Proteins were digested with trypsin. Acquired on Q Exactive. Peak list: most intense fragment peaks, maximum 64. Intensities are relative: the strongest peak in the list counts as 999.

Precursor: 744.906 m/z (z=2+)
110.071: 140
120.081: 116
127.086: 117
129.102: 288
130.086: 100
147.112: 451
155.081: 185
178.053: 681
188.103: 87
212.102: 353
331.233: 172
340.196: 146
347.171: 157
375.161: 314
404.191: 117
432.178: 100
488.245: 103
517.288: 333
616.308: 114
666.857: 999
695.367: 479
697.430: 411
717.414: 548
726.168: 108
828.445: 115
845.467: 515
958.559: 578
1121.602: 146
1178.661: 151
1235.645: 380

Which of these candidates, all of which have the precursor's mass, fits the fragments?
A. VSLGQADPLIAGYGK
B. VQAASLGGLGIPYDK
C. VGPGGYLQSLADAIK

Choose C, VGPGGYLQSLADAIK.

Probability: 99%
Peak labels: y13^2 666.86, y9 958.56, y7 717.41, y8 845.47, y14^2 695.37, y1 147.11, y12 1235.65, int. GPG 212.10, y5 517.29, int. PGGY 375.16, a2 129.10, int. GP 155.08, y3 331.23, y11 1178.66, y10 1121.60, int. GP-28 127.09, y8-17 828.45, int. PGGYLQ 616.31, int. PGGYL 488.25, y1-17 130.09